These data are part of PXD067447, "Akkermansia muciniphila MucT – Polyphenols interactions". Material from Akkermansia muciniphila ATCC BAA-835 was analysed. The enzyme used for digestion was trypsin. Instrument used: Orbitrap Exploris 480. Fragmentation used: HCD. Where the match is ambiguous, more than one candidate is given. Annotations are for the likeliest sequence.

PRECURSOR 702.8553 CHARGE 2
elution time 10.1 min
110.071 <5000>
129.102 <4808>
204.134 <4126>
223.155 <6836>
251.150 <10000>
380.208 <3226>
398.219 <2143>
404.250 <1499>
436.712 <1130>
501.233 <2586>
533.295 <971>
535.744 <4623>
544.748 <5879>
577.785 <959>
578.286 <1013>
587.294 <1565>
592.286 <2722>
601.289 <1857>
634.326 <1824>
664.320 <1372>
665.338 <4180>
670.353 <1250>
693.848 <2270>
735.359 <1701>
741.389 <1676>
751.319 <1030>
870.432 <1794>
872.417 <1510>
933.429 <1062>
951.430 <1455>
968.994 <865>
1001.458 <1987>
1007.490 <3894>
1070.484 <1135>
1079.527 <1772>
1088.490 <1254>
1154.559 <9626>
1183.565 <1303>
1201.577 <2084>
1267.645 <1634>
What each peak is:
204.134,y2 +KG
404.250,y4 +SL
533.295,y5 +E
670.353,y6 +H
741.389,y7 +A
870.432,y8 +E
1007.490,y9 +H
1154.559,y10 +F
577.785,y10(2+)
1267.645,y11 +L
634.326,y11(2+)
251.150,b2 +HL
398.219,b3 +F
664.320,b5 +HE
735.359,b6 +A
872.417,b7 +H
436.712,b7(2+)
1001.458,b8 +E
501.233,b8(2+)
1088.490,b9 +S
544.748,b9(2+)
1201.577,b10 +L
601.289,b10(2+)
665.338,b11(2+) +K
380.208,b3-18
1070.484,b9-18
535.744,b9-18(2+)
1183.565,b10-18
592.286,b10-18(2+)
223.155,a2
693.848,prec-18(2+)
110.071,H immonium
578.286,y10(2+) 13C
ID: HLFHEAHESLKG
Confidence in the match: 99%
Other possibilities: nothing close
Molecular formula: C63H93N19O18; Backbone bonds with an ion: 11 of 11; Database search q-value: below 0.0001; Protein match: Transporter, hydrophobe/amphiphile efflux-1 (HAE1) family (Amuc_2042, B2UP81); Position in protein: 1060-1071; Organism: Akkermansia muciniphila; Observed mass: 1403.696 Da; Order taken from the database: none